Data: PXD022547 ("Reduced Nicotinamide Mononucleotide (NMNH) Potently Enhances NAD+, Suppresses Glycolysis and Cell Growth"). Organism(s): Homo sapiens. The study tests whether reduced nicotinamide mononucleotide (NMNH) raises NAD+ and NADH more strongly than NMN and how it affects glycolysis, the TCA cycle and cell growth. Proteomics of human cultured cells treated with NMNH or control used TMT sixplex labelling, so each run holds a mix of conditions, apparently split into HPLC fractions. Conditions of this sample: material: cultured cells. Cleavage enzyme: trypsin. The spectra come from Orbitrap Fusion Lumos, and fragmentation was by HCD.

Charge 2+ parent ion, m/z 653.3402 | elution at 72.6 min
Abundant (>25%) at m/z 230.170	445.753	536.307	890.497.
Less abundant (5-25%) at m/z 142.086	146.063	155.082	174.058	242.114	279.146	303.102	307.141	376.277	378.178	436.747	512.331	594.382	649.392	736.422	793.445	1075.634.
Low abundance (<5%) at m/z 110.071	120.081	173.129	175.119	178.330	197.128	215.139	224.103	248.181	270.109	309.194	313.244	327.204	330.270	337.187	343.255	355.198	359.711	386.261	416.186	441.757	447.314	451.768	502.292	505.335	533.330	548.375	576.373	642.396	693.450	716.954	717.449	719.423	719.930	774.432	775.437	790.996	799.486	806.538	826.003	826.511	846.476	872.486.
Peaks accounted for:
- 376.277: y(1) +K[+229.1629]
- 536.307: y(2) +C[+57.0215]
- 649.392: y(3) +L
- 736.422: y(4) +S
- 793.445: y(5) +G
- 890.497: y(6) +P
- 445.753: y(6)++
- 502.292: y(7)++ +I
- 174.058: b(1) +[+42.0106]-M
- 303.102: b(2) +E
- 416.186: b(3) +I
- 359.711: y(4)-H2O++
- 775.437: y(5)-H2O
- 872.486: y(6)-H2O
- 436.747: y(6)-H2O++
- 146.063: a(1)
- 155.082: int(PG)
- 224.103: int(PGS-H2O)
- 242.114: int(PGS)
- 355.198: int(IPGS)
- 230.170: whole tag
Peptide matches:
#1 [+42.0106]-MEIPGSLC[+57.0215]K[+229.1629]	99%
Modified residues: acetylation on the N-terminus, carbamidomethylation on C8 and a TMT 6/10/11-plex tag on K9
Molecular formula: C53[13C]4H97N12[15N]O17S2
Calculated mass: 1304.6671 Da
Precursor mass error: -1.0 ppm
Matched intensity: 70%
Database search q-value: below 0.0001
Protein match: Bifunctional 3'-phosphoadenosine 5'-phosphosulfate synthase 1 (PAPSS1, O43252)
Position in protein: 1-9
Order taken from the database: none